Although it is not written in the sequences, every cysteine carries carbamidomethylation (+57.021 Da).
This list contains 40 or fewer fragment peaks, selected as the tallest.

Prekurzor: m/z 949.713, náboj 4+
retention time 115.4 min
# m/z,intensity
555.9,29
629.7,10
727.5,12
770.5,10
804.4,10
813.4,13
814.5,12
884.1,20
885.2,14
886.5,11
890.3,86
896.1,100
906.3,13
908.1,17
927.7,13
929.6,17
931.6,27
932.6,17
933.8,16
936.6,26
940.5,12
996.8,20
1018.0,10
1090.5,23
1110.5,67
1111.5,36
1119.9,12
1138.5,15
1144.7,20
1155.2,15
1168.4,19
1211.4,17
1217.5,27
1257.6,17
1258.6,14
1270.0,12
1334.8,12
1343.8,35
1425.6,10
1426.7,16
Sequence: QMPVHYGSQDLHFVTISSPLATQM[Oxidation]PQASGAAYAFK with an M+1 precursor 0.85; or anything else 0.15
Formula: C170H256N44O51S2
Bond coverage: 5 of 34
Measured neutral mass: 3794.823 Da (M+1 peak)
Interpreted peaks: 555.9: y11++, 727.5: y7, 813.4: b7, 896.1: b24+++, 927.7: b16++ or y18++, 1110.5: y11, 1111.5: y11 13C, 1155.2: b21++, 1257.6: y12, 1258.6: y12 13C, 1270.0: y24++ or b23++

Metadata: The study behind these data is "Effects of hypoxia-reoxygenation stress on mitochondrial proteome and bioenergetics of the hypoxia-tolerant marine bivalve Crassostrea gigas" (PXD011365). The sample derives from Magallana gigas. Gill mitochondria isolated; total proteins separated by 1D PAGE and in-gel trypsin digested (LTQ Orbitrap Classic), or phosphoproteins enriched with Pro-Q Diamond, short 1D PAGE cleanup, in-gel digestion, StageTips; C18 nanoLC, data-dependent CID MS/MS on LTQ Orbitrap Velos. Recorded for this sample: material: gill mitochondria; extract: phosphoprotein-enriched mitochondrial proteins. The protein sample was treated with trypsin for digestion. The data were collected using CID fragmentation. The fragment scans are low resolution (about ±0.5 m/z).